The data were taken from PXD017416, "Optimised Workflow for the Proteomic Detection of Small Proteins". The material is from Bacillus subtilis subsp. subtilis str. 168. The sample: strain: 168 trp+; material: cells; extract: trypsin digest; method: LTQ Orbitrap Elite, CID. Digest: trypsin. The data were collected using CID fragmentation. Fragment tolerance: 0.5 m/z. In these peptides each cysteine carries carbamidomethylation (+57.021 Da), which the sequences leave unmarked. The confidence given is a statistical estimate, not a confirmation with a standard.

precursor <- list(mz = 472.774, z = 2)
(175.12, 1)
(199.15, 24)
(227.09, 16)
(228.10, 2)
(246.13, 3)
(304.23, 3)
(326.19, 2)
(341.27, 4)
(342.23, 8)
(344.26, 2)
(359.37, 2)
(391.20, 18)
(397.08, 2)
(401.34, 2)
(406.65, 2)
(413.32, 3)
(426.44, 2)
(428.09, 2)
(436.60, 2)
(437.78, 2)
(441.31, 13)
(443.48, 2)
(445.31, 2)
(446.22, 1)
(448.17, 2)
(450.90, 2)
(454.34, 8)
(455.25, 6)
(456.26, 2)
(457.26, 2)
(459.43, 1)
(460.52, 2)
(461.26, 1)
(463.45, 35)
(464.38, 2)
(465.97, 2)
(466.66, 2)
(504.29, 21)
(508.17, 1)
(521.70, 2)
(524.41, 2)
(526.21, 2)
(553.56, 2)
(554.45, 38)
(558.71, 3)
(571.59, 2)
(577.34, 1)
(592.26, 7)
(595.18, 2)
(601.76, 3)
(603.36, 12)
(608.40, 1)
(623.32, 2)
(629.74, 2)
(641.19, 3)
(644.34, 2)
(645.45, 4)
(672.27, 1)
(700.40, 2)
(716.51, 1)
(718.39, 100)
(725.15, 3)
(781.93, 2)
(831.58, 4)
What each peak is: [(304.23, "y2 +ER"), (391.20, "y3 +S"), (504.29, "y4 +L"), (603.36, "y5 +V"), (718.39, "y6 +D"), (831.58, "y7 +I"), (227.09, "b2 +II"), (342.23, "b3 +D"), (441.31, "b4 +V"), (554.45, "b5 +L"), (700.40, "y6-18"), (623.32, "b6-18"), (199.15, "a2"), (413.32, "a4"), (463.45, "p-18^2+")]
Potential peptides:
1) IIDVLSER: secure
Molecular formula: C41H73N11O14; Explained intensity: 72%; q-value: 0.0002